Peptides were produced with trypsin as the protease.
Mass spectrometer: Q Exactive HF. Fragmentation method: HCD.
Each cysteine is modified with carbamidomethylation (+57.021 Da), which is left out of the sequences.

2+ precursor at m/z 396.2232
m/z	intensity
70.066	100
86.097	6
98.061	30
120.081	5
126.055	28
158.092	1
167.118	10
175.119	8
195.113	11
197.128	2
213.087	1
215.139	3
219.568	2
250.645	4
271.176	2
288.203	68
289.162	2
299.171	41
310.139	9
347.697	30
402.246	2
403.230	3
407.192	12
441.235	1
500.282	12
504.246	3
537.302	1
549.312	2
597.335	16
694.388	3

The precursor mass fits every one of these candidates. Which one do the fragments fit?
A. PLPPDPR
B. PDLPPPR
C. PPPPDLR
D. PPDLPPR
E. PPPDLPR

Answer: C

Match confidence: 99%
Fragment assignments: {"70.066": "immonium P", "288.203": "y(2)", "299.171": "y(5)²⁺", "347.697": "y(6)²⁺", "597.335": "y(5)", "500.282": "y(4)", "407.192": "int(PPPD)", "195.113": "b(2)", "167.118": "a(2)", "310.139": "int(PPD)", "175.119": "y(1)", "86.097": "immonium L/I", "250.645": "y(4)²⁺", "504.246": "b(5)", "694.388": "y(6)", "403.230": "y(3)", "271.176": "y(2)-NH3", "158.092": "y(1)-NH3", "213.087": "int(PD)"}